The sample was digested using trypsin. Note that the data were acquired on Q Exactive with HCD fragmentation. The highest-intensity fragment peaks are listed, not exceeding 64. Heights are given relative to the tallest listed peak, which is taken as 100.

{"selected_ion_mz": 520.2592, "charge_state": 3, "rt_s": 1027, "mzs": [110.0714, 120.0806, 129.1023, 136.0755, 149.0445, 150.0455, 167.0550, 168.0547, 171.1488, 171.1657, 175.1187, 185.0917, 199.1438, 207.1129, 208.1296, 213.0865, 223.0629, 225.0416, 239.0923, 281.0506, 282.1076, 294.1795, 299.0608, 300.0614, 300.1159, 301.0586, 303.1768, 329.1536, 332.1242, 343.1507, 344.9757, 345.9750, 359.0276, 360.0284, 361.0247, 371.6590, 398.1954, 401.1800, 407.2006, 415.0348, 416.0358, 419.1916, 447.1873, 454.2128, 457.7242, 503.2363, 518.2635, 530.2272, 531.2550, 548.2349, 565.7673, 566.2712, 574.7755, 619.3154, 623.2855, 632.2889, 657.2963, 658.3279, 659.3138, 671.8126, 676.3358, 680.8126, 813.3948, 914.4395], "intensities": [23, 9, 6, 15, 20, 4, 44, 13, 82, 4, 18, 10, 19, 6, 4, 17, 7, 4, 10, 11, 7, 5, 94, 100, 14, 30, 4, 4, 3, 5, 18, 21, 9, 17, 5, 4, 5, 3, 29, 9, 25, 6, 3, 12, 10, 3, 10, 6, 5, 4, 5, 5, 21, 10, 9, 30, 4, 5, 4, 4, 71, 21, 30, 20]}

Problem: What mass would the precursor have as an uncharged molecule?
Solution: Mass (neutral) 1557.756 Da, computed as (m/z − 1.00728) × 3.

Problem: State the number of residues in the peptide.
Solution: Number of residues: 14.

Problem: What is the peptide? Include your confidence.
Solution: VVPDSFTHGTSQQR (almost certain, 99%)

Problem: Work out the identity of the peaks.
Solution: [(171.1488, "a2"), (676.3358, "y6"), (813.3948, "y7"), (632.2889, "y11++"), (407.2006, "y7++"), (110.0714, "imm H"), (680.8126, "y12++"), (574.7755, "y10++"), (914.4395, "y8"), (199.1438, "b2"), (175.1187, "y1"), (213.0865, "PD internal"), (300.1159, "PDS internal"), (454.2128, "y12+++"), (619.3154, "y5"), (185.0917, "PD-CO internal"), (457.7242, "y8++"), (518.2635, "y4"), (623.2855, "y11-H2O++"), (120.0806, "imm F"), (282.1076, "PDS-H2O internal"), (398.1954, "y7-H2O++"), (531.2550, "y9++"), (566.2712, "y10-H2O++ M+1"), (658.3279, "y6-H2O"), (565.7673, "y10-H2O++"), (548.2349, "PDSFT internal"), (671.8126, "y12-H2O++"), (303.1768, "y2"), (659.3138, "y6-NH3"), (447.1873, "PDSF internal")]